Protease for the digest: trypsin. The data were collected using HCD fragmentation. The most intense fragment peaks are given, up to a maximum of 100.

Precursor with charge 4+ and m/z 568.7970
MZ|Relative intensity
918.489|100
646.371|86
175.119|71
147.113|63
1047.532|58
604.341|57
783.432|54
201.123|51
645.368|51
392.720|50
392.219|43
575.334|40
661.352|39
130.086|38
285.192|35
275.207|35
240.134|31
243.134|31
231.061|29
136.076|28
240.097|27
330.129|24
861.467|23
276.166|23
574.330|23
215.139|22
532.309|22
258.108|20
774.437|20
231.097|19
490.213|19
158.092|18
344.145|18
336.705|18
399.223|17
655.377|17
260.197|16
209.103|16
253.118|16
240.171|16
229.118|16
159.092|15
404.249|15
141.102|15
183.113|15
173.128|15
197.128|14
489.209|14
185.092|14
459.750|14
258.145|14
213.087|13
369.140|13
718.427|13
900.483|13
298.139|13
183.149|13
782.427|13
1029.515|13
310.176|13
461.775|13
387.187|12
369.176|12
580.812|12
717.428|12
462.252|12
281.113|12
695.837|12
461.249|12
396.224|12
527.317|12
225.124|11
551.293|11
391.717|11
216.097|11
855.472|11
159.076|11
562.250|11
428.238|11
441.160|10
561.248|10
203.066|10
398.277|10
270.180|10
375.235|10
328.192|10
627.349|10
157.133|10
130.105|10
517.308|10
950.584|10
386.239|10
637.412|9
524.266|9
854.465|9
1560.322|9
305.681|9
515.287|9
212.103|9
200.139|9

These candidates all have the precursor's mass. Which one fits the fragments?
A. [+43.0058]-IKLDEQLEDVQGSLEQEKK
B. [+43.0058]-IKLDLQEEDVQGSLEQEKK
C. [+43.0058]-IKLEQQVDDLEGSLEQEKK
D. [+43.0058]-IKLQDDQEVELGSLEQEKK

C: [+43.0058]-IKLEQQVDDLEGSLEQEKK. The counts of b and y ions that match are 11 for A, 11 for B, 20 for C and 12 for D.

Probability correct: 0.99
Peak annotations:
| m/z | ion |
|---|---|
| 147.113 | y1 |
| 275.207 | y2 |
| 404.249 | y3 |
| 532.309 | y4 |
| 661.352 | y5 |
| 774.437 | y6 |
| 861.467 | y7 |
| 918.489 | y8 |
| 459.750 | y8^2 |
| 1047.532 | y9 |
| 524.266 | y9^2 |
| 580.812 | y10^2 |
| 695.837 | y12^2 |
| 285.192 | b2 |
| 398.277 | b3 |
| 527.317 | b4 |
| 655.377 | b5 |
| 328.192 | b5^2 |
| 783.432 | b6 |
| 392.219 | b6^2 |
| 130.086 | y1-NH3 |
| 386.239 | y3-H2O |
| 515.287 | y4-NH3 |
| 258.145 | y4-NH3^2 |
| 900.483 | y8-H2O |
| 1029.515 | y9-H2O |
| 330.129 | int VDD |
| 344.145 | int DDL |
| 387.187 | int LEGS |